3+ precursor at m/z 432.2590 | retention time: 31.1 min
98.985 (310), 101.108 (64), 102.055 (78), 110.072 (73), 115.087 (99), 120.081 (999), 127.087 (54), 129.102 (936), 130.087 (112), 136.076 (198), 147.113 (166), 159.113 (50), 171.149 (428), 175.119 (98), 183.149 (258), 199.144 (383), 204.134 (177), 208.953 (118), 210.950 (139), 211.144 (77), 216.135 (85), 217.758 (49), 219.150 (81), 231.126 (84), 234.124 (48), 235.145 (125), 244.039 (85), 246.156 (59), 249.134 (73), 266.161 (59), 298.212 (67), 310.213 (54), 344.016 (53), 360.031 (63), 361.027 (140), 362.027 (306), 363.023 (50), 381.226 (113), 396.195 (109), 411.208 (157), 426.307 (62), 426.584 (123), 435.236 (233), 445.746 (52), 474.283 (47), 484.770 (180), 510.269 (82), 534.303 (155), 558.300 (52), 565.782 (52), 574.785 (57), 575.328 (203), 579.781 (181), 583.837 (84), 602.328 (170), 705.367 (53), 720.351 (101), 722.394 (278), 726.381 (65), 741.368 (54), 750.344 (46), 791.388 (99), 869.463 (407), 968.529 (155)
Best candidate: KVVVFFTRNGK - 0.99
Precursor error: -0.4 ppm | Matched intensity: 48% | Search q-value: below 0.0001 | Protein: SPRY domain containing 3 (Spryd3, E9Q9B3) | Taxon: Mus musculus | Residues whose order the peaks leave open: R8-N9
Matched peaks:
120.081: imm. F
129.102: y1-H2O
869.463: y7
722.394: y6
435.236: y7++
575.328: y5
484.770: y8++
204.134: y2
147.113: y1
534.303: y9++
968.529: y8
426.584: parent-NH3+++
130.087: y1-NH3
583.837: y10++
211.144: b2-NH3
298.212: VVV internal
101.108: a1
426.307: b4
310.213: b3-NH3
705.367: y6-NH3
558.300: y5-NH3
474.283: y4

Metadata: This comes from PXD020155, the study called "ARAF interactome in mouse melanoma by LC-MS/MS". Material from Mus musculus was analysed. Recorded for this sample: strain: NRAS-mutated mouse melanoma cells; material: cultured melanoma cells; medium: HAM F-12 with 10% fetal bovine serum; extract: anti-ARAF immunoprecipitation, on-bead tryptic digest. Proteolysis: trypsin. Mass spectrometer Q Exactive HF-X, fragmentation HCD.